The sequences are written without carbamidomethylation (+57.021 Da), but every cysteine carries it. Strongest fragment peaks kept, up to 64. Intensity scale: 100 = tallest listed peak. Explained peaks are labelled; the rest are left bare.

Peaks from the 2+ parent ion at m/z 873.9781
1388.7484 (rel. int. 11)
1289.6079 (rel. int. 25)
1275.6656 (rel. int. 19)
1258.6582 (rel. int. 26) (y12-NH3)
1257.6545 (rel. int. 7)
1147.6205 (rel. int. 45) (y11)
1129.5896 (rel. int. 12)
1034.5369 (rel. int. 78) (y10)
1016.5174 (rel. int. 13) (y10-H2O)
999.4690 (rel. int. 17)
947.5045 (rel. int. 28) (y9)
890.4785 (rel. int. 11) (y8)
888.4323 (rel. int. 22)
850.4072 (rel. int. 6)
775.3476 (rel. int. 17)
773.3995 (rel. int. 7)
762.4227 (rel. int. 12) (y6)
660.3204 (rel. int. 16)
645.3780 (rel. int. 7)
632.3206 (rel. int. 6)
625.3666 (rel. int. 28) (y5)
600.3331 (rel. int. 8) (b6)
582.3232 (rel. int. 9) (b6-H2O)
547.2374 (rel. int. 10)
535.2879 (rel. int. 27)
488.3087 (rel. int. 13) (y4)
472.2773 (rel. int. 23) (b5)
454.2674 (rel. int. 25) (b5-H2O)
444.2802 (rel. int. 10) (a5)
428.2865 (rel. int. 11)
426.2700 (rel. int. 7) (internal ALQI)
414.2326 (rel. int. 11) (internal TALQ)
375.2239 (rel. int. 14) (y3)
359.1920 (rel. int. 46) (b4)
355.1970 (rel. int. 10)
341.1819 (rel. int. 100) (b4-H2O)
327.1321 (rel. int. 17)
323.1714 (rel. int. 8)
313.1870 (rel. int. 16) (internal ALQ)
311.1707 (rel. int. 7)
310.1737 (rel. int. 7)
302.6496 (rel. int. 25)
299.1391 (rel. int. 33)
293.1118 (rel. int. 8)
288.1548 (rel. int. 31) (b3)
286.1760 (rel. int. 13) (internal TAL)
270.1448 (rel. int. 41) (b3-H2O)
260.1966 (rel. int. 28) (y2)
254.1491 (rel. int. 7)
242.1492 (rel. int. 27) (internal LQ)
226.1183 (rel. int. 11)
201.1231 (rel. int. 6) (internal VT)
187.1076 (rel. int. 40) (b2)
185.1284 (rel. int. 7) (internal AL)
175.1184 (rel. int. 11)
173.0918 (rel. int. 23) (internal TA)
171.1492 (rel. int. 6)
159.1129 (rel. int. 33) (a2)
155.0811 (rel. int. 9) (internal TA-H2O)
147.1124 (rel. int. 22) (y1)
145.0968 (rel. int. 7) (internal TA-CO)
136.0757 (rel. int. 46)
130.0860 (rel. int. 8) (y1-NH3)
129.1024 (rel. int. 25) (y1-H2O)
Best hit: SVTALQISGGAHHLDLK [99%]
Elemental formula: C76H127N23O24
Calculated mass: 1745.9424 Da
Precursor error: -0.4 ppm
Matched intensity: 67%
Source protein: Lysosomal Pro X carboxypeptidase (EmuJ_000456150, A0A068Y564)
Order taken from the database: S1-V2, G10-A11

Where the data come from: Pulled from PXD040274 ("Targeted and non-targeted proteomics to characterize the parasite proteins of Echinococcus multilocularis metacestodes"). Sample organism: Echinococcus multilocularis. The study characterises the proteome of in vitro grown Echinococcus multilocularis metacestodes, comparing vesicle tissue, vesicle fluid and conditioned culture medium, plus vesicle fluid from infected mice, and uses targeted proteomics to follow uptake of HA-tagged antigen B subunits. Recorded for this sample: material: metacestode vesicle tissue; method: nanoLC C18, Q Exactive, data-dependent label-free. The peptides come from proteins digested with trypsin. The method of fragmentation was HCD.